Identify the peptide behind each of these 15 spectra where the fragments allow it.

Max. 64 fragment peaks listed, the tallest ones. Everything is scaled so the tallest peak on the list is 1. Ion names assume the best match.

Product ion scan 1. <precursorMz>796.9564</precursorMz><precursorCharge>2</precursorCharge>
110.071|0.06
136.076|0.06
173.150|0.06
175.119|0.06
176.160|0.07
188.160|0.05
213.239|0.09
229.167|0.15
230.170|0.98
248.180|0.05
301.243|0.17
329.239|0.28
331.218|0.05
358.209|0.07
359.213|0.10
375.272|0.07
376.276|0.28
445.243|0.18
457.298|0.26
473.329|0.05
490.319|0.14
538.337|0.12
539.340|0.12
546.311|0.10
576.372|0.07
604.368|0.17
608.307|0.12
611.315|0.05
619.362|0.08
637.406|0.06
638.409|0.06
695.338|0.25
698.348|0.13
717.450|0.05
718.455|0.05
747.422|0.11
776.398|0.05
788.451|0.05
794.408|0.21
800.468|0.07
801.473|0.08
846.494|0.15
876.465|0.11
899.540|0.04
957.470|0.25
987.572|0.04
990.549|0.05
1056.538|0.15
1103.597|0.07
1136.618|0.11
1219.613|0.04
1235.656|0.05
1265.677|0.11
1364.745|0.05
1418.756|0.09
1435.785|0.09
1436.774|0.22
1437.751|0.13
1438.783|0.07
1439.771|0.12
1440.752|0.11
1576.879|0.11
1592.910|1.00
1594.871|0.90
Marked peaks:
376.28  y1
490.32  y2
619.36  y3
747.42  y4
876.47  y5
1136.62  y7
329.24  b1
457.30  b2
604.37  b3
717.45  b4
846.49  b5
1103.60  b7
301.24  a1
576.37  a3
788.45  precursor-NH3 2+
1592.91  precursor
230.17  intact tag
Shortlist:
  [+229.1629]-VQFLEQQ[+0.9840]NK[+229.1629] [98%]
Formula: C66[13C]8H119N15[15N]2O21
Monoisotopic mass: 1591.8976 Da
Mass error: +0.4 ppm
Bond coverage: 8 of 8
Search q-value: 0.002
Protein: Keratin, type II cytoskeletal 4 (KRT4, P19013)

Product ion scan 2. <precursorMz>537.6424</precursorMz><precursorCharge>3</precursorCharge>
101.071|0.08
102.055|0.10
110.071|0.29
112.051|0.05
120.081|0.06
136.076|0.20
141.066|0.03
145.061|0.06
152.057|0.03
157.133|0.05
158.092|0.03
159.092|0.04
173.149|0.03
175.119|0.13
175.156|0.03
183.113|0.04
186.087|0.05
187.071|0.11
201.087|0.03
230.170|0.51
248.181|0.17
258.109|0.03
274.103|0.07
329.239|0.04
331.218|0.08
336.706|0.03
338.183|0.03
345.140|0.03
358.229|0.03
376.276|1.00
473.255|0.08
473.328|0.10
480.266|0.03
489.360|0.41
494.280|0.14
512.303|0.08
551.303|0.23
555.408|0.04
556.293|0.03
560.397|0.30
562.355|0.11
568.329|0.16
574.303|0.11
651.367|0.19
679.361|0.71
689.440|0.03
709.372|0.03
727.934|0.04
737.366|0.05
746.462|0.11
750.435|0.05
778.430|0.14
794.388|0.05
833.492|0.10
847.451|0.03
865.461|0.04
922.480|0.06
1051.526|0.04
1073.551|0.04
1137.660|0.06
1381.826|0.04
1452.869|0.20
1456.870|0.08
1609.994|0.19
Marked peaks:
376.28  y1
489.36  y2
560.40  y3
709.37  b8
1051.53  b11
101.07  immonium Q
230.17  intact tag
Shortlist:
  APPAVMAAVDQALK[+229.1629] [65%]

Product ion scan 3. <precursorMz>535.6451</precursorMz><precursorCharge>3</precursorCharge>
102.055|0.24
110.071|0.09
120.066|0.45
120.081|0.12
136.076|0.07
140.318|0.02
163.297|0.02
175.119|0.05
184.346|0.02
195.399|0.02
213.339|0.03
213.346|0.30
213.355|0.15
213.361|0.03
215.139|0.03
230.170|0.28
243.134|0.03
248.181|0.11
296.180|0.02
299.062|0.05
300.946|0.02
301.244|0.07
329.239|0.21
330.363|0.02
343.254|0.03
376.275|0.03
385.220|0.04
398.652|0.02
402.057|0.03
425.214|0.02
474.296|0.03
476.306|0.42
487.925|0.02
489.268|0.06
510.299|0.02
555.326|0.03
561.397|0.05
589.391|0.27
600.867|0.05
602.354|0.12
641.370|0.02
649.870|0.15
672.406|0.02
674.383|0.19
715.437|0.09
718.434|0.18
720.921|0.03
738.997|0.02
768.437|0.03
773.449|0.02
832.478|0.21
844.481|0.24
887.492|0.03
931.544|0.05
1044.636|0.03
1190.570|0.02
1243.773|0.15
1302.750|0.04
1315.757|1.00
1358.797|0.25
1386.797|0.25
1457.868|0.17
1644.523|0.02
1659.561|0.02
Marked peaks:
120.07  y1
674.38  y6
773.45  y7
887.49  y8
329.24  b1
476.31  b2
589.39  b3
718.43  b4
832.48  b5
931.54  b6
1044.64  b7
600.87  b8 2+
1315.76  b9
1386.80  b10
102.06  y1-H2O
649.87  b9-NH3 2+
301.24  a1
561.40  a3
1358.80  a10
215.14  LE-CO internal
243.13  LE internal
385.22  IRD internal
120.08  immonium F
230.17  intact tag
Shortlist:
  [+229.1629]-VFLENVIRDAVT [99%]
Formula: C70[13C]4H122N17[15N]O21
Monoisotopic mass: 1603.9136 Da
Mass error: -0.1 ppm
Bond coverage: 11 of 11
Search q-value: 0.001
Protein: Histone H4 (H4C1, P62805)

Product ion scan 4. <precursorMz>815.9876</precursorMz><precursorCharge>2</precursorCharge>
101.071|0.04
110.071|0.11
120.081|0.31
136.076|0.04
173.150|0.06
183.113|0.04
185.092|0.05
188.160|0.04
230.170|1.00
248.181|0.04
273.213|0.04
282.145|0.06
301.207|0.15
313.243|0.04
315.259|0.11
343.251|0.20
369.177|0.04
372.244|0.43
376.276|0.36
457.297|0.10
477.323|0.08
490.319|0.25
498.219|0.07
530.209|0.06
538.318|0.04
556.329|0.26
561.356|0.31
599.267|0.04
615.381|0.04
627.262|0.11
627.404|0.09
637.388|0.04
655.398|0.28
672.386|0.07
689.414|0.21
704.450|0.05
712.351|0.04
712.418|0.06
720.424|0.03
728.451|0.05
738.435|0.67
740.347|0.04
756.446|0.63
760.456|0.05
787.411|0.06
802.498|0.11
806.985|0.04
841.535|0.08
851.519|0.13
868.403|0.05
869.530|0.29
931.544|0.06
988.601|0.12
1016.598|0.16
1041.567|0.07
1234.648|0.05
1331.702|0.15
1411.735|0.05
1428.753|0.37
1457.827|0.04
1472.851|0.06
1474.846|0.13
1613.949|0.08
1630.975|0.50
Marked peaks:
376.28  y1
477.32  y2
704.45  y4
988.60  y7
343.25  b1
457.30  b2
1041.57  b7
315.26  a1
615.38  a3
806.99  precursor-H2O 2+
1630.98  precursor
230.17  intact tag
Shortlist:
  [+229.1629]-INWGNLNITK[+229.1629] [85%]
Formula: C69[13C]8H125N17[15N]2O19
Monoisotopic mass: 1629.9608 Da
Mass error: -0.1 ppm
Bond coverage: 7 of 9
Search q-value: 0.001
Protein: Bifunctional glutamate/proline--tRNA ligase (EPRS1, P07814)

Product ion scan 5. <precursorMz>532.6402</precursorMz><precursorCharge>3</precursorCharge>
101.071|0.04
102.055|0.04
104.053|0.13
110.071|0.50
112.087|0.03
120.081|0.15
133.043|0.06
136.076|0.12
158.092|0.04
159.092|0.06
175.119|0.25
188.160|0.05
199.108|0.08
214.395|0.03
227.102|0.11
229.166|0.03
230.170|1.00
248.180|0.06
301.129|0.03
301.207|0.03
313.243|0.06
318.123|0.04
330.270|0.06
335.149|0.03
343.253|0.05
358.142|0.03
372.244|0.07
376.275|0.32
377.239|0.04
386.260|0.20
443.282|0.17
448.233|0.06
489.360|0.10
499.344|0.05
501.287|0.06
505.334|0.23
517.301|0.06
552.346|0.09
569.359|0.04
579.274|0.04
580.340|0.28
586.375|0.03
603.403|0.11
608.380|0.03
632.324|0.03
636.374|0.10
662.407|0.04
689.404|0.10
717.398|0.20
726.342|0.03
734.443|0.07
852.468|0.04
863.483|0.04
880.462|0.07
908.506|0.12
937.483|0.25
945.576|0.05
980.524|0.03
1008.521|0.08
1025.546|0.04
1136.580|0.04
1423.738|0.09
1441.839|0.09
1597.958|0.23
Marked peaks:
376.28  y1
489.36  y2
603.40  y3
734.44  y4
863.48  y5
505.33  b2
636.37  b3
586.38  y3-NH3
608.38  a3
102.06  immonium E
104.05  immonium M
120.08  immonium F
230.17  intact tag
Shortlist:
  FK[+229.1629]MPEMNIK[+229.1629] [99%]
Formula: C67[13C]8H124N14[15N]2O17S2
Monoisotopic mass: 1594.8981 Da
Mass error: +0.4 ppm
Bond coverage: 7 of 8
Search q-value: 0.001
Protein: Neuroblast differentiation-associated protein AHNAK (AHNAK, Q09666)

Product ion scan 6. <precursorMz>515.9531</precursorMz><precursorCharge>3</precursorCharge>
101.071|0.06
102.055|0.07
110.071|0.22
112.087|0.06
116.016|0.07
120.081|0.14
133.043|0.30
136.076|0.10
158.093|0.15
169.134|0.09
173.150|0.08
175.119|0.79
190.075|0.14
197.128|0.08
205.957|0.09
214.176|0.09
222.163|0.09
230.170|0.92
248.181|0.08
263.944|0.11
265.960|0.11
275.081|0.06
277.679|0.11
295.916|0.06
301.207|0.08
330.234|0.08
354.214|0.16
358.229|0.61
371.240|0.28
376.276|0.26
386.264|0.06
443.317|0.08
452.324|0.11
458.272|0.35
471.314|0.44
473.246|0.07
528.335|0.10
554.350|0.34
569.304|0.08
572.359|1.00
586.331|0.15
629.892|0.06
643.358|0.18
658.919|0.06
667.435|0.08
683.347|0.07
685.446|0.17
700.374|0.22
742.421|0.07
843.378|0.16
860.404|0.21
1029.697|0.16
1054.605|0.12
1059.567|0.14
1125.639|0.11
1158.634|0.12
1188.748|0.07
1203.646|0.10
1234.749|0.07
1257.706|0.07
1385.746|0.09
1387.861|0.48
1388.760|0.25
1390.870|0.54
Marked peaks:
175.12  y1
371.24  y3
458.27  y4
586.33  y5
700.37  y6
860.40  y7
358.23  b1
471.31  b2
572.36  b3
685.45  b4
158.09  y1-NH3
354.21  y3-NH3
569.30  y5-NH3
683.35  y6-NH3
843.38  y7-NH3
554.35  b3-H2O
667.44  b4-H2O
330.23  a1
443.32  a2
169.13  PV-CO internal
197.13  PV internal
275.08  C[+57.0215]N internal
101.07  immonium Q
112.09  immonium R-NH3
133.04  immonium C(cam)
230.17  intact tag
Shortlist:
  [+229.1629]-QITIC[+57.0215]NQSPVR as its M+1 isotope [99%]
Formula: C62[13C]4H114N19[15N]O20S
Monoisotopic mass: 1543.8344 Da
Bond coverage: 9 of 10
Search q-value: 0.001
Protein: Cadherin-3 (CDH3, P22223)

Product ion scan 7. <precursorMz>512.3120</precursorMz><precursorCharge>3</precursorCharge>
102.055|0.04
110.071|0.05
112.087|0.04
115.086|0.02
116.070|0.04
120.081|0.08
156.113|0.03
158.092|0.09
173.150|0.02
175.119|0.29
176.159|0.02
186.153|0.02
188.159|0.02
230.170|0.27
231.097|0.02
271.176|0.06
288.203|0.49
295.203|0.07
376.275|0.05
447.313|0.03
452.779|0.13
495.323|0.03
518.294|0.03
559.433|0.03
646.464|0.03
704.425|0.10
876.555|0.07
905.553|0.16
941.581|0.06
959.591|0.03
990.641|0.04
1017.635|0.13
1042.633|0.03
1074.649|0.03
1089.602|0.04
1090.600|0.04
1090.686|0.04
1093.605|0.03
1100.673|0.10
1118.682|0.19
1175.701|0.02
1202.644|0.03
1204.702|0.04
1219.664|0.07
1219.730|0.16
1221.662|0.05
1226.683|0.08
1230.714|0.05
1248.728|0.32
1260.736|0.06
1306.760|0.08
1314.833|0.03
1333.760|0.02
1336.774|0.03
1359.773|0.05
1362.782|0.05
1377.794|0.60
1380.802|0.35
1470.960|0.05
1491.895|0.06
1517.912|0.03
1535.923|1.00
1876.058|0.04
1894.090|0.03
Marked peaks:
175.12  y1
288.20  y2
518.29  y4
452.78  b4 2+
1017.64  b5
1118.68  b6
158.09  y1-NH3
271.18  y2-NH3
1100.67  b6-H2O
646.46  a2
1090.69  a6
102.06  immonium E
112.09  immonium R-NH3
230.17  intact tag
Shortlist:
  [+229.1629]-SK[+229.1629]TEITELR [99%]
Formula: C61[13C]8H121N15[15N]2O21
Monoisotopic mass: 1533.9132 Da
Mass error: +0.6 ppm
Bond coverage: 5 of 8
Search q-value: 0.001
Protein: Keratin, type I cytoskeletal 13 (KRT13, P13646)

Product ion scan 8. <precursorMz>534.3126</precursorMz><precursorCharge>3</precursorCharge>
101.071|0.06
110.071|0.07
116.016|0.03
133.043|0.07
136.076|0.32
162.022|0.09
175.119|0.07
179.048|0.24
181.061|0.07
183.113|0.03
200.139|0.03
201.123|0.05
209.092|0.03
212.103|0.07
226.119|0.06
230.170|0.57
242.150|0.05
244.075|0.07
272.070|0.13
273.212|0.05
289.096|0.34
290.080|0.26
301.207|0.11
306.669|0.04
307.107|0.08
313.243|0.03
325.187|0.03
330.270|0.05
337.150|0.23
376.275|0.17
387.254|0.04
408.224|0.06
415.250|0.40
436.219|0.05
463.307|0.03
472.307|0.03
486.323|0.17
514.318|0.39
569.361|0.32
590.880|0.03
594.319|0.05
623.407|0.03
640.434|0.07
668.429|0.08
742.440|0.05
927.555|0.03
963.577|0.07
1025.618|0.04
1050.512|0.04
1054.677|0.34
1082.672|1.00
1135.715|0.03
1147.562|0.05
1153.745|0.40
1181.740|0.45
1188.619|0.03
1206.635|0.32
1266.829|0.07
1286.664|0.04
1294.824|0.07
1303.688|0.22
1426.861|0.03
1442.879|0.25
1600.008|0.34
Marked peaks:
179.05  y1
307.11  y2
301.21  b1
415.25  b2
514.32  b3
1082.67  b6
1181.74  b7
1294.82  b8
289.10  y2-H2O
290.08  y2-NH3
273.21  a1
387.25  a2
486.32  a3
1054.68  a6
1153.75  a7
1266.83  a8
569.36  PNK[+229.1629] internal
668.43  VPNK[+229.1629] internal
101.07  immonium Q
133.04  immonium C(cam)
230.17  intact tag
Shortlist:
  [+229.1629]-ANVPNK[+229.1629]VIQC[+57.0215] [99%]
Formula: C64[13C]8H123N17[15N]2O19S
Monoisotopic mass: 1599.9172 Da
Mass error: -0.8 ppm
Bond coverage: 7 of 9
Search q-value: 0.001
Protein: Clathrin heavy chain 1 (CLTC, Q00610)

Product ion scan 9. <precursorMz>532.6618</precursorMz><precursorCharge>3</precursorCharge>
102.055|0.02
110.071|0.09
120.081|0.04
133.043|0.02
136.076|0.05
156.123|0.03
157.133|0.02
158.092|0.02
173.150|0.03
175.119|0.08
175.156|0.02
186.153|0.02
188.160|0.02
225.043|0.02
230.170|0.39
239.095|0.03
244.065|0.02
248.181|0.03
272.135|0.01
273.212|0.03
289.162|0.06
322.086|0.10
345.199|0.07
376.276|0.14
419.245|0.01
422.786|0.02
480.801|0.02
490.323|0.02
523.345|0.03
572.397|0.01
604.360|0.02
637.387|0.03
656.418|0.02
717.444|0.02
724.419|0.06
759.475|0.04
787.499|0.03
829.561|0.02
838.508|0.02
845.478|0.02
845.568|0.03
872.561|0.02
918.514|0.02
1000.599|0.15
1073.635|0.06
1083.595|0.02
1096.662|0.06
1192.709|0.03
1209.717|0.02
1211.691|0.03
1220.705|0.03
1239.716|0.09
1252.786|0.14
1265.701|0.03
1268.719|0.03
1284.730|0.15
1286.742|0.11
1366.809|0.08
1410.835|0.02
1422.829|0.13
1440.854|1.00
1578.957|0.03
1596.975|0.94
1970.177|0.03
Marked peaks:
376.28  y1
523.35  y2
637.39  y3
724.42  y4
345.20  b1
759.48  b3
872.56  b4
1073.64  b6
1220.71  b7
1192.71  a7
120.08  immonium F
230.17  intact tag
Shortlist:
  [+229.1629]-DGK[+229.1629]LSNFK[+229.1629] [90%]
Formula: C64[13C]12H125N14[15N]3O19
Monoisotopic mass: 1594.9651 Da
Mass error: -1.0 ppm
Bond coverage: 6 of 7
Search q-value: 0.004
Protein: Protein disulfide-isomerase (P4HB, P07237)

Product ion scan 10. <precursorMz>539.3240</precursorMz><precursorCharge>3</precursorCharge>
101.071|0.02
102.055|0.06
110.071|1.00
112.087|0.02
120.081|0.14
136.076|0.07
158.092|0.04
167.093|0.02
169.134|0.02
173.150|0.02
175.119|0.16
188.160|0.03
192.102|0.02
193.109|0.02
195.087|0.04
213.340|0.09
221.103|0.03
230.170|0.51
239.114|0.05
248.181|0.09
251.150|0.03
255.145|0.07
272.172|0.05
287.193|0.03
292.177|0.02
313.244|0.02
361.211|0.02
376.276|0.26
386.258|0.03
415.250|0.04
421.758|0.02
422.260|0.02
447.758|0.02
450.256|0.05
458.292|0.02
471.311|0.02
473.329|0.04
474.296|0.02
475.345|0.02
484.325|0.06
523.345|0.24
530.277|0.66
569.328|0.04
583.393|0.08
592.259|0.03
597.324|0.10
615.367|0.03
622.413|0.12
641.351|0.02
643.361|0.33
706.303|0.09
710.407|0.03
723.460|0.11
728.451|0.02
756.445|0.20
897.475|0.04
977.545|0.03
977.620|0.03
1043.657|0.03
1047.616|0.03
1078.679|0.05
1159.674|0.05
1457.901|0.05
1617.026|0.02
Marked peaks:
376.28  y1
523.35  y2
622.41  y3
723.46  y4
287.19  b1
415.25  b2
530.28  b3
643.36  b4
756.45  b5
421.76  y5-H2O 2+
615.37  a4
728.45  a5
221.10  HT-H2O internal
239.11  HT internal
251.15  LH internal
101.07  immonium Q
110.07  immonium H
120.08  immonium F
230.17  intact tag
Shortlist:
  [+229.1629]-GQDLLHTVFK[+229.1629] [99%]
Formula: C69[13C]8H124N16[15N]2O19
Monoisotopic mass: 1614.9499 Da
Mass error: +0.2 ppm
Bond coverage: 9 of 9
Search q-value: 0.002
Protein: Nicotinamide phosphoribosyltransferase (NAMPT, P43490)

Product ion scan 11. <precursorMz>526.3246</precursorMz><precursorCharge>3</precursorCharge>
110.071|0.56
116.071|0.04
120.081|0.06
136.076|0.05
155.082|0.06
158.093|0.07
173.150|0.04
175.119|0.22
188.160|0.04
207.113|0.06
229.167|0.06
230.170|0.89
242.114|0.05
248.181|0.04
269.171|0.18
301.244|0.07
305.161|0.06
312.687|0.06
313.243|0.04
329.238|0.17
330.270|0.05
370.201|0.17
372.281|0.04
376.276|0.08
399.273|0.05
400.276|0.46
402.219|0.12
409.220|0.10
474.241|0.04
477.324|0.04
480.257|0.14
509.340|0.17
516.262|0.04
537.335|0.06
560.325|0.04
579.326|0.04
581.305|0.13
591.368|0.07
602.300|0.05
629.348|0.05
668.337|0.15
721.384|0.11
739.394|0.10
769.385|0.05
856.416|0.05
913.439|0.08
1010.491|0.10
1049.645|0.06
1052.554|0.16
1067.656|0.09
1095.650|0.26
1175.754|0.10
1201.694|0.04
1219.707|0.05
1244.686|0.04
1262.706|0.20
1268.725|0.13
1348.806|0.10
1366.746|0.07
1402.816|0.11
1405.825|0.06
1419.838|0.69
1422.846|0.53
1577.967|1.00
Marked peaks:
376.28  y1
477.32  y2
591.37  y3
1175.75  y6
402.22  b2
516.26  b3
629.35  b4
1201.69  b7
230.17  intact tag
Shortlist:
  [+229.1629]-GDNLK[+229.1629]NTK[+229.1629] [85%]
Formula: C60[13C]12H124N15[15N]3O20
Monoisotopic mass: 1575.9553 Da
Mass error: -2.1 ppm
Bond coverage: 6 of 7
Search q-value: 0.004
Protein: Keratin, type II cytoskeletal 4 (KRT4, P19013)

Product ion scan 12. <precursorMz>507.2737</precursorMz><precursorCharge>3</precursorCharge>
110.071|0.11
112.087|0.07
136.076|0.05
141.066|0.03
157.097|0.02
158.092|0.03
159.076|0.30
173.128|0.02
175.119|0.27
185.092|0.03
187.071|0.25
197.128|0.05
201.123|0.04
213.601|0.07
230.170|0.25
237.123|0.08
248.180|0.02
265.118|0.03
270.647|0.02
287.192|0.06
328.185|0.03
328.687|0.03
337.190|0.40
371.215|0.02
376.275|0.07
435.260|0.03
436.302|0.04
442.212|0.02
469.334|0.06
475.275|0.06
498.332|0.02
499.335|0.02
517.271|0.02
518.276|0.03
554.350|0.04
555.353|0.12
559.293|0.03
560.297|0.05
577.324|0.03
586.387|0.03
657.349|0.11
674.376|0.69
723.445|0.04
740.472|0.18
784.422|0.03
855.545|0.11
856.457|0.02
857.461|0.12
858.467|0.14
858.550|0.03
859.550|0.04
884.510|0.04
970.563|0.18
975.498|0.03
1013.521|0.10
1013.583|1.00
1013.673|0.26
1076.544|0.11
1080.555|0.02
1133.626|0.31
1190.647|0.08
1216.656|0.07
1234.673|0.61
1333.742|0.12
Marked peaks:
175.12  y1
740.47  y4
435.26  y5 2+
970.56  y6
1133.63  y7
1234.67  y8
1333.74  y9
187.07  b2
158.09  y1-NH3
586.39  y3-NH3
723.45  y4-NH3
1216.66  y8-H2O
159.08  a2
110.07  immonium H
112.09  immonium R-NH3
136.08  immonium Y
230.17  intact tag
Shortlist:
  DAVTYTEHAK[+229.1629]R [99%]
Formula: C63[13C]4H107N18[15N]O21
Monoisotopic mass: 1518.7993 Da
Mass error: -0.0 ppm
Bond coverage: 7 of 10
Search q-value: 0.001
Protein: Histone H4 (H4C1, P62805)

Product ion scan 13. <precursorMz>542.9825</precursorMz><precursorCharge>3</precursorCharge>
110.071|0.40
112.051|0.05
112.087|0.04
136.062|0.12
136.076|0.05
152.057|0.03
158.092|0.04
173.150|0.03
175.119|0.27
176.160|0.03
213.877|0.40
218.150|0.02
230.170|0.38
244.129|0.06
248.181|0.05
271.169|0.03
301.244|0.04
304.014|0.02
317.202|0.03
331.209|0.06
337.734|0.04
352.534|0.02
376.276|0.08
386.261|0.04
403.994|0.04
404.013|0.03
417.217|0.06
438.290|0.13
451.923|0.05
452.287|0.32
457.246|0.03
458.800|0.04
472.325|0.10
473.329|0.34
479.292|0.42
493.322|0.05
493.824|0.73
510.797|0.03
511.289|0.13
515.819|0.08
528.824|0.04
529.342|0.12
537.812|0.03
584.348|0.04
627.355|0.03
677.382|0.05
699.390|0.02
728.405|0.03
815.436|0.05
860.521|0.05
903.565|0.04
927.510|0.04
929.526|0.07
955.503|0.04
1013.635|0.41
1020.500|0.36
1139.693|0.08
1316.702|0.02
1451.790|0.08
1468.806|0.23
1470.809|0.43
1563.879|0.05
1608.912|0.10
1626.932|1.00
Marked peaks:
175.12  y1
331.21  y3
317.20  b1
337.73  b2 2+
458.80  b4 2+
515.82  b5 2+
584.35  b6 2+
677.38  b8 2+
158.09  y1-NH3
1626.93  precursor
110.07  immonium H
112.09  immonium R-NH3
230.17  intact tag
Shortlist:
  [+229.1629]-SK[+229.1629]IENHEGVR [90%]
Formula: C64[13C]8H121N19[15N]2O21
Monoisotopic mass: 1625.9255 Da
Mass error: +0.1 ppm
Bond coverage: 8 of 9
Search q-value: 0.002
Protein: Pyruvate kinase PKM (PKM, P14618)

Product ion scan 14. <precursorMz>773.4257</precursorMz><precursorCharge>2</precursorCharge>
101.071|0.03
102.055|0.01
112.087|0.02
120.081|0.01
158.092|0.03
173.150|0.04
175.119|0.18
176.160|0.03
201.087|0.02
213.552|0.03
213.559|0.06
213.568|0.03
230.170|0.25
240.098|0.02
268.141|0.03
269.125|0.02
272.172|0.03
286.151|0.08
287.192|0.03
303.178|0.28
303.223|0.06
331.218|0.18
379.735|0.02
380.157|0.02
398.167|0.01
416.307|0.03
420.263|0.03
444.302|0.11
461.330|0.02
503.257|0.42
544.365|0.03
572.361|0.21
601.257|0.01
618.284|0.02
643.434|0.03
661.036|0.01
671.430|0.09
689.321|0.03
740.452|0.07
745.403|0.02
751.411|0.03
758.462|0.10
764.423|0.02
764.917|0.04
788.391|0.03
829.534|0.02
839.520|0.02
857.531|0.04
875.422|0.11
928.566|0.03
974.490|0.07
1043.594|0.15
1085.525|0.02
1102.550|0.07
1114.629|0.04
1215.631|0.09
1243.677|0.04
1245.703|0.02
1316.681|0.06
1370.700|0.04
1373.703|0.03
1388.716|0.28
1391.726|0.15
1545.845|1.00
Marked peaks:
175.12  y1
303.18  y2
503.26  y4
618.28  y5
689.32  y6
788.39  y7
875.42  y8
974.49  y9
1102.55  y10
1215.63  y11
331.22  b1
444.30  b2
572.36  b3
671.43  b4
758.46  b5
857.53  b6
928.57  b7
1043.59  b8
1114.63  b9
1243.68  b10
158.09  y1-NH3
286.15  y2-NH3
601.26  y5-NH3
1085.53  y10-NH3
740.45  b5-H2O
839.52  b6-H2O
303.22  a1
416.31  a2
544.37  a3
643.43  a4
829.53  a6
764.42  precursor-H2O 2+
764.92  precursor-NH3 2+
1545.85  precursor
201.09  AE internal
101.07  immonium Q
102.06  immonium E
112.09  immonium R-NH3
230.17  intact tag
Shortlist:
  [+229.1629]-TLQVSVADAEQR [99%]
Formula: C62[13C]4H113N18[15N]O23
Monoisotopic mass: 1544.8361 Da
Mass error: +0.5 ppm
Bond coverage: 11 of 11
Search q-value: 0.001
Protein: Keratin, type II cytoskeletal 4 (KRT4, P19013)

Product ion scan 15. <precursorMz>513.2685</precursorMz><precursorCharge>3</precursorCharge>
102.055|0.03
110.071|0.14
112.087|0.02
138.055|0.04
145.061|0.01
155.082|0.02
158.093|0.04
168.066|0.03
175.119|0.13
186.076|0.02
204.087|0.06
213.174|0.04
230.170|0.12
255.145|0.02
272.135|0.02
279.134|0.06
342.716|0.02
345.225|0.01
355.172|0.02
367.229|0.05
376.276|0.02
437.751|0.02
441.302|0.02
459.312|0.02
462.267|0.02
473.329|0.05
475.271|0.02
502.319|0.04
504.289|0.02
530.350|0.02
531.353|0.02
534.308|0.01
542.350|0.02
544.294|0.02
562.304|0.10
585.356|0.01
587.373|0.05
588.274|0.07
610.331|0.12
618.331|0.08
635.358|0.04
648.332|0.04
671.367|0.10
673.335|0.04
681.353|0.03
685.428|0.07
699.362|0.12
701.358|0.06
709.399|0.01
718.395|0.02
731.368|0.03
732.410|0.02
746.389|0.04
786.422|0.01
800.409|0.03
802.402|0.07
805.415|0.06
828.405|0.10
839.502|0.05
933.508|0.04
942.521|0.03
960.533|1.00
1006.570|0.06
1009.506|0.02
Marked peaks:
175.12  y1
610.33  y6
709.40  y7
475.27  b3
562.30  b4
699.36  b5
828.41  b6
158.09  y1-NH3
255.15  y2-NH3
544.29  b4-H2O
681.35  b5-H2O
534.31  a4
671.37  a5
800.41  a6
102.06  immonium E
110.07  immonium H
112.09  immonium R-NH3
230.17  intact tag
Shortlist:
  [+229.1629]-SASSHEVPPGSPR as its M+1 isotope [90%]
Formula: C62[13C]4H106N19[15N]O22
Monoisotopic mass: 1535.7895 Da
Bond coverage: 6 of 12
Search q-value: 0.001
Protein: Anaphase-promoting complex subunit 1 (ANAPC1, Q9H1A4)

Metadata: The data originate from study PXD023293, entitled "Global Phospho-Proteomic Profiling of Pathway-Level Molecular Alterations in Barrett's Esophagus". The sample was taken from Homo sapiens. Proteolytic enzyme: trypsin. The spectra were recorded on Q Exactive HF-X. Fragment peaks have been charge-reduced to 1+ wherever their charge could be determined.